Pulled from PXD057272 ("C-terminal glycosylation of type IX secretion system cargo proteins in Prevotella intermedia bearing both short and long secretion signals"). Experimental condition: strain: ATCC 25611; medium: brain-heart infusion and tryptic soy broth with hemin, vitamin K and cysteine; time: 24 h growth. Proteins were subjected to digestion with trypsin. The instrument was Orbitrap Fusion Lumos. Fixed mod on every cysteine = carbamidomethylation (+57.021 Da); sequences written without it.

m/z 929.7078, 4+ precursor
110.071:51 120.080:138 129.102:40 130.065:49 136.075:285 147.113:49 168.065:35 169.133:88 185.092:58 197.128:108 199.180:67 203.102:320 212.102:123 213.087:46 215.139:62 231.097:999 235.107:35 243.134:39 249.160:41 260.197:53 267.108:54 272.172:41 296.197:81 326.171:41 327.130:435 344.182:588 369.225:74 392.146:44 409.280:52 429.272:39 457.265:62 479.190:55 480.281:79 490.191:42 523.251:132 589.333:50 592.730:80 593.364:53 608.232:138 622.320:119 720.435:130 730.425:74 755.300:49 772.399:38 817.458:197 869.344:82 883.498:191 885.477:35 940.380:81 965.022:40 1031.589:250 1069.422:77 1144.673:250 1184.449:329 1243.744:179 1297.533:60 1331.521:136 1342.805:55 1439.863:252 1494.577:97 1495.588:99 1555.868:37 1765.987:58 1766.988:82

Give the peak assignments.
immonium H = 110.07, immonium F = 120.08, y(1)-H2O = 129.10, immonium Y = 136.08, y(1) = 147.11, int(PV-CO) = 169.13, int(PV) = 197.13, a(2) = 203.10, int(PN) = 212.10, b(2)-H2O = 213.09, int(IT) = 215.14, b(2) = 231.10, int(EI) = 243.13, y(2) = 260.20, int(EH) = 267.11, int(PVV) = 296.20, b(3)-H2O = 326.17, int(PND) = 327.13, b(3) = 344.18, int(EDF) = 392.15, int(PVVI) = 409.28, a(4) = 429.27, b(4) = 457.27, int(PDEH) = 479.19, y(4) = 480.28, int(YPND) = 490.19, int(PNDPV) = 523.25, y(16)(3+) = 589.33, y(5) = 593.36, int(PDEHE) = 608.23, int(PNDPVV) = 622.32, y(13)(2+) = 720.44, y(6) = 730.43, int(PDEHEF) = 755.30, y(7) = 817.46, y(16)(2+) = 883.50, y(17)(2+) = 965.02, y(9) = 1031.59, y(10) = 1144.67, y(11) = 1243.74, y(12) = 1342.81, y(13) = 1439.86, y(16) = 1765.99, y(16) 13C = 1766.99

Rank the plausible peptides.
TEIIPDEHEFNAEDFYPNDPVVITISHLGYIK
Confidence in the match: 99%

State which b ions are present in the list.
b2, b3 and b4.

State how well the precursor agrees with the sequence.
The calculated m/z is 929.7096, so the error is -2.0 ppm.

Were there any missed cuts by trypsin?
Missed sites: 0.

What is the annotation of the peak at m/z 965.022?
That's y(17)(2+) at m/z 965.022, in other words the last 17 residues (YPNDPVVITISHLGYIK), charge 2+.